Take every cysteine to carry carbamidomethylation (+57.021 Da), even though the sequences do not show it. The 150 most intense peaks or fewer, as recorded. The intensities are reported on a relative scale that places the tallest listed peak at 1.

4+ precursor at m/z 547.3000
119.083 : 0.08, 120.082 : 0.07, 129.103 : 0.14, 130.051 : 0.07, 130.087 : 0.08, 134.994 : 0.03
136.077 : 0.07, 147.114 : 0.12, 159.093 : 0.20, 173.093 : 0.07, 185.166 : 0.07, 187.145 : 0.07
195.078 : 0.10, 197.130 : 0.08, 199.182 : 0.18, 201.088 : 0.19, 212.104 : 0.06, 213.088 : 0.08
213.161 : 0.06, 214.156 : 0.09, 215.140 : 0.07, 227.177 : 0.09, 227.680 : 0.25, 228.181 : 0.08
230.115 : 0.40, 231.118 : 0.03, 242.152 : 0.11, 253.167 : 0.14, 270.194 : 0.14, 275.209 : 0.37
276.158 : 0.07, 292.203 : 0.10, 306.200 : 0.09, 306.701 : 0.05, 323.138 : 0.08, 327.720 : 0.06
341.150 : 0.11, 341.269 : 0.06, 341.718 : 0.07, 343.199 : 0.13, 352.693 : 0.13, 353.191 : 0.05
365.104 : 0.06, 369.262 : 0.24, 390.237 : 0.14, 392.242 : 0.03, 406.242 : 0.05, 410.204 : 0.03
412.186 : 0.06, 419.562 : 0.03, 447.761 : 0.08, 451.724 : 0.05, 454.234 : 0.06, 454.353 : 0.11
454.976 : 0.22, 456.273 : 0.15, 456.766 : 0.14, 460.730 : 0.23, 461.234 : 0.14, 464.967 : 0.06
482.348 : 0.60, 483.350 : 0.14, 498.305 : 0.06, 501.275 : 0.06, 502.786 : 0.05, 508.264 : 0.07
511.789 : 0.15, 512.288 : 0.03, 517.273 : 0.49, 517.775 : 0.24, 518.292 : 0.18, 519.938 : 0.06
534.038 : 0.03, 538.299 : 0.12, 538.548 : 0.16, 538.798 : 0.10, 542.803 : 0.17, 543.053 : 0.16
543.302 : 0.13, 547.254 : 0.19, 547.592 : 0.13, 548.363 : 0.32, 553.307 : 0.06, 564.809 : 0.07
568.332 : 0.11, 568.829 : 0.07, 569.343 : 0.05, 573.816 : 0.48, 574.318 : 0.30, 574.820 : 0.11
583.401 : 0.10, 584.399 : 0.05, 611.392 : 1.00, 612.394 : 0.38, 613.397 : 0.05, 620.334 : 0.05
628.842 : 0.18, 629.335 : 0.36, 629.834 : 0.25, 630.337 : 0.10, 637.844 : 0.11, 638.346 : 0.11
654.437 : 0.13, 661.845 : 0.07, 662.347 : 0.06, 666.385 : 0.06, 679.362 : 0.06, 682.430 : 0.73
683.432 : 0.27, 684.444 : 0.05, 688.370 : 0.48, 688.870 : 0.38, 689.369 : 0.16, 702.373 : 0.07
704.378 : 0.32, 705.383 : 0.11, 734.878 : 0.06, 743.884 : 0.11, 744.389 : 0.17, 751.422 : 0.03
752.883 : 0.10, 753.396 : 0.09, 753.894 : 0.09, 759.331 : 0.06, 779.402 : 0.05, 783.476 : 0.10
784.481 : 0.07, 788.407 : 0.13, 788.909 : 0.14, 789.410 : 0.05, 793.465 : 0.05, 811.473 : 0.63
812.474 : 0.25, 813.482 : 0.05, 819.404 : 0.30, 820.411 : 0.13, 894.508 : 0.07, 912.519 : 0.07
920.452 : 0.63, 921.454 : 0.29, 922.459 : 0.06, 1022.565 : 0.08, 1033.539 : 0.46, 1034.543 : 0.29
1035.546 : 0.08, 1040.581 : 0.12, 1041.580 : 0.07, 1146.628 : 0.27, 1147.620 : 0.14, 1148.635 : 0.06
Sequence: LRVLEAETQILTDWQDKK, 0.99
Calculated mass: 2185.1743 Da
Error: -1.5 ppm
Bonds covered: 16 of 17
Protein: Transcriptional adapter 3 (TADA3, O75528)
Position in protein: 61-78
Protein's organism: Homo sapiens
Observed mass: 2185.171 Da
Residues the ladder does not order: L1-R2
Fragment annotation:
129.103 → y1-H2O
130.087 → y1-NH3
147.114 → y1
159.093 → immonium W
173.093 → internal EA-CO
185.166 → internal VL-CO
187.145 → internal LT-CO
197.130 → internal LT-H2O
199.182 → internal IL-CO
201.088 → internal EA
212.104 → internal TQ-H2O
213.161 → internal VL
214.156 → internal QI-CO
215.140 → internal LT
227.177 → internal IL
230.115 → internal TQ
231.118 → internal TQ iso1
242.152 → internal QI
253.167 → b2-NH3
270.194 → b2
275.209 → y2
306.200 → b5^2
306.701 → b5^2 iso1
341.269 → a3
341.718 → b6^2
343.199 → internal TQI
352.693 → y5^2
353.191 → y5^2 iso1
369.262 → b3
390.237 → y3
406.242 → b7^2
410.204 → y6^2
447.761 → b8-H2O^2
451.724 → y7-H2O^2
454.353 → a4
456.766 → b8^2
460.730 → y7^2
461.234 → y7^2 iso1
482.348 → b4
483.350 → b4 iso1
498.305 → internal RVLE
501.275 → y4-NH3
508.264 → y8-H2O^2
511.789 → b9-H2O^2
512.288 → b9-H2O^2 iso1
517.273 → y8^2
517.775 → y8^2 iso1
518.292 → y4
542.803 → parent-H2O^4
543.053 → parent-NH3^4
543.302 → parent-NH3^4 iso1
564.809 → y9-H2O^2
568.332 → b10-H2O^2
568.829 → b10-H2O^2 iso1
573.816 → y9^2
574.318 → y9^2 iso1
574.820 → y9^2 iso2
611.392 → b5
612.394 → b5 iso1
613.397 → b5 iso2
628.842 → y10-H2O^2
629.335 → y10-NH3^2
629.834 → y10-NH3^2 iso1
630.337 → y10-NH3^2 iso2
637.844 → y10^2
638.346 → y10^2 iso1
654.437 → a6
679.362 → y11-H2O^2
682.430 → b6
683.432 → b6 iso1
688.370 → y11^2
688.870 → y11^2 iso1
689.369 → y11^2 iso2
704.378 → y5
705.383 → y5 iso1
743.884 → y12-H2O^2
744.389 → y12-H2O^2 iso1
779.402 → y13-H2O^2
783.476 → a7
784.481 → a7 iso1
788.407 → y13^2
788.909 → y13^2 iso1
789.410 → y13^2 iso2
793.465 → b7-H2O
811.473 → b7
812.474 → b7 iso1
813.482 → b7 iso2
819.404 → y6
820.411 → y6 iso1
894.508 → b8-H2O
912.519 → b8
920.452 → y7
921.454 → y7 iso1
922.459 → y7 iso2
1022.565 → b9-H2O
1033.539 → y8
1034.543 → y8 iso1
1035.546 → y8 iso2
1040.581 → b9
1041.580 → b9 iso1
1146.628 → y9

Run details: Derived from Homo sapiens. Protein cleavage by trypsin. How were the ions fragmented? By HCD.